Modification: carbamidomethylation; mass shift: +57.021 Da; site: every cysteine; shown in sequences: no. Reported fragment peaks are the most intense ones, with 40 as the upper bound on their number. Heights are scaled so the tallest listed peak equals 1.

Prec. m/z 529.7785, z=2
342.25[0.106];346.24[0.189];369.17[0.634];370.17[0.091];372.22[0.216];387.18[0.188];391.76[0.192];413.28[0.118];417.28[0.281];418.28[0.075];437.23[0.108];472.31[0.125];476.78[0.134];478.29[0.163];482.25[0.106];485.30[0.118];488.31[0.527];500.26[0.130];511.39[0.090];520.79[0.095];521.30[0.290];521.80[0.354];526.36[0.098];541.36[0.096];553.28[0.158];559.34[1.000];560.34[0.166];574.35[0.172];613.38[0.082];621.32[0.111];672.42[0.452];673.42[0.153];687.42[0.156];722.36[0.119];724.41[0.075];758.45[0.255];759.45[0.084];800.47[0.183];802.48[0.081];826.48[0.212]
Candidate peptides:
1. EEQLAAAKAQ (confidence 0.99)
Mods: none | Species: Homo sapiens | Neutral mass: 1057.542 Da | Peptide ends: one end was not made by the enzyme
Peak assignments:
342.25[0.106] "unknown";346.24[0.189] "y3+";369.17[0.634] "b3-H2O+";370.17[0.091] "unknown";372.22[0.216] "unknown";387.18[0.188] "b3+";391.76[0.192] "unknown";413.28[0.118] "unknown";417.28[0.281] "y4+";418.28[0.075] "y4+ M+1";437.23[0.108] "unknown";472.31[0.125] "a4+";476.78[0.134] "unknown";478.29[0.163] "unknown";482.25[0.106] "b4-H2O+";485.30[0.118] "unknown";488.31[0.527] "y5+";500.26[0.130] "b4+";511.39[0.090] "unknown";520.79[0.095] "precursor-H2O++";521.30[0.290] "unknown";521.80[0.354] "unknown";526.36[0.098] "unknown";541.36[0.096] "unknown";553.28[0.158] "b5-H2O+";559.34[1.000] "y6+";560.34[0.166] "y6+ M+1";574.35[0.172] "unknown";613.38[0.082] "unknown";621.32[0.111] "unknown";672.42[0.452] "y7+";673.42[0.153] "y7+ M+1";687.42[0.156] "unknown";722.36[0.119] "unknown";724.41[0.075] "unknown";758.45[0.255] "unknown";759.45[0.084] "unknown";800.47[0.183] "y8+";802.48[0.081] "unknown";826.48[0.212] "unknown"

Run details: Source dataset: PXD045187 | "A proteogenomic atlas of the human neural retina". The sample derives from Homo sapiens. The digesting enzyme was chymotrypsin. Acquisition instrument: timsTOF Pro 2. MS2 resolution: low (0.5 m/z tolerance).